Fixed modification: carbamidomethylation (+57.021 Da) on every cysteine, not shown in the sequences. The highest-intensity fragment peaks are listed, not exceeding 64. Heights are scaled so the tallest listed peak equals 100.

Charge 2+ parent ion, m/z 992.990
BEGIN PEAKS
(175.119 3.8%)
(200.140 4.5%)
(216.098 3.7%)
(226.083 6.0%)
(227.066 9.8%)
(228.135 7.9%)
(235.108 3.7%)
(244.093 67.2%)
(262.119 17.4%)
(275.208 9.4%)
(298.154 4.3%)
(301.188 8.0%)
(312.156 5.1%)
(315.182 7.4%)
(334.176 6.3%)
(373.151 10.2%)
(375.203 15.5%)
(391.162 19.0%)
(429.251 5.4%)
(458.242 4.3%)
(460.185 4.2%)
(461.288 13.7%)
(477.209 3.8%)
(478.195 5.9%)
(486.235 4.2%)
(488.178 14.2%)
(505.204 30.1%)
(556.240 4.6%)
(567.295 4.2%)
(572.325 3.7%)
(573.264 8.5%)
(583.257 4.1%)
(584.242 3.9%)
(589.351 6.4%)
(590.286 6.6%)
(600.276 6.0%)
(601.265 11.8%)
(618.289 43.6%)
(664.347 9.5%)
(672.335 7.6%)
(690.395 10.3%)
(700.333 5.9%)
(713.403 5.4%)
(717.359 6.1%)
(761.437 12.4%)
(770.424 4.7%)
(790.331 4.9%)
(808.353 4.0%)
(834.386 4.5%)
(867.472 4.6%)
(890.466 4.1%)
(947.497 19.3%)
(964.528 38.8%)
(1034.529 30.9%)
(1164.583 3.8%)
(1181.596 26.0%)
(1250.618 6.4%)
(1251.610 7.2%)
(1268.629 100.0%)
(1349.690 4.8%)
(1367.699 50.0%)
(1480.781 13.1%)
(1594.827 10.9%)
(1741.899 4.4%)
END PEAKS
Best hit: DQFNLVSFSGEATQWKK
Estimated probability: 99%
Runners-up: nothing close
Molecular formula: C90H133N23O28; Monoisotopic mass: 1983.9690 Da; Matched intensity: 79%; Cleavages seen: 13 of 16; Measured neutral mass: 1983.965 Da; Order not shown by the fragments: D1-Q2, G10-E11
Fragment assignments: 275.208 -> y2 | 461.288 -> y3 | 589.351 -> y4 | 690.395 -> y5 | 761.437 -> y6 | 947.497 -> y8 | 1034.529 -> y9 | 1181.596 -> y10 | 1268.629 -> y11 | 1367.699 -> y12 | 1480.781 -> y13 | 1594.827 -> y14 | 1741.899 -> y15 | 244.093 -> b2 | 391.162 -> b3 | 505.204 -> b4 | 618.289 -> b5 | 717.359 -> b6 | 572.325 -> y4-17 | 1250.618 -> y11-18 | 1251.610 -> y11-17 | 1349.690 -> y12-18 | 226.083 -> b2-18 | 227.066 -> b2-17 | 373.151 -> b3-18 | 488.178 -> b4-17 | 600.276 -> b5-18 | 601.265 -> b5-17 | 700.333 -> b6-17 | 216.098 -> a2 | 477.209 -> a4 | 200.140 -> internal-NL-28 | 228.135 -> internal-NL | 235.108 -> internal-SF | 262.119 -> internal-FN | 315.182 -> internal-WK | 334.176 -> internal-VSF | 375.203 -> internal-FNL

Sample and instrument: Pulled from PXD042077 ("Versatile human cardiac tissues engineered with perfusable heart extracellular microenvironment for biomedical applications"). Source organism: Sus scrofa domesticus. Recorded for this sample: material: decellularized heart extracellular matrix hydrogel. The protein sample was treated with trypsin for digestion. Instrument: Q Exactive HF (fragmentation by HCD).